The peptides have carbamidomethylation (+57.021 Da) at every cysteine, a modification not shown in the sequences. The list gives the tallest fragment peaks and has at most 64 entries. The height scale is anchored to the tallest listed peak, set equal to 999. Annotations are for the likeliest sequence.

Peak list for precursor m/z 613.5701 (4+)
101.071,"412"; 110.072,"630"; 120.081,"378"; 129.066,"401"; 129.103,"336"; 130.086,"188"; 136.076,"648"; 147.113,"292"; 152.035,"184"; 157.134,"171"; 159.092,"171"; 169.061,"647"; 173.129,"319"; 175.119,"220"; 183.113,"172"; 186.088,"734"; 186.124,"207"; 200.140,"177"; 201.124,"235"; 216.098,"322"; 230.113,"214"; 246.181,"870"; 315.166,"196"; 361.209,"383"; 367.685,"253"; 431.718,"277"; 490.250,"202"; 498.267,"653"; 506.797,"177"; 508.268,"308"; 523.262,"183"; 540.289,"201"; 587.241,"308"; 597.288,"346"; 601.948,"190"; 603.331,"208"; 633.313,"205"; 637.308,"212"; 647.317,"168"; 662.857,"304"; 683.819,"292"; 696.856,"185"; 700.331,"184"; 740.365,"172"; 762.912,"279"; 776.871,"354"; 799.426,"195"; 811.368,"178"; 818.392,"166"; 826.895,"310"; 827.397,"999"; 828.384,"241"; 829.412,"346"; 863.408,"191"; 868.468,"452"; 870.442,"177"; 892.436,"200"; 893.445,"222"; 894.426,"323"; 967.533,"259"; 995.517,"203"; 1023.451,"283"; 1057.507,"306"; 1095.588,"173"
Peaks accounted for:
147.113,y1 +K
540.289,y4 +QQH
868.468,y7 +SQI
967.533,y8 +V
1095.588,y9 +Q
662.857,y11 2+ +TQ
762.912,y13 2+ +TV
216.098,b2 +SQ
587.241,b5 +NEQ
700.331,b6 +L
828.384,b7 +Q
129.103,y1-H2O
130.086,y1-NH3
523.262,y4-NH3
603.331,y10-H2O 2+
811.368,b7-NH3
315.166,int. QVS
498.267,int. QIQQ
101.071,immonium Q
110.072,immonium H
Possible sequences:
* SQNEQLQVTVTQQVSQIQQHK (almost certain, 99%)
Chemical formula: C102H171N33O37
Precursor mass error: -0.0 ppm
Bonds covered: 11 of 20
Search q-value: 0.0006
Neutral mass: 2450.251 Da

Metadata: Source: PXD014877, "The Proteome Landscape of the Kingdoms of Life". The protease here was trypsin. Note that the data were acquired on Q Exactive with HCD fragmentation.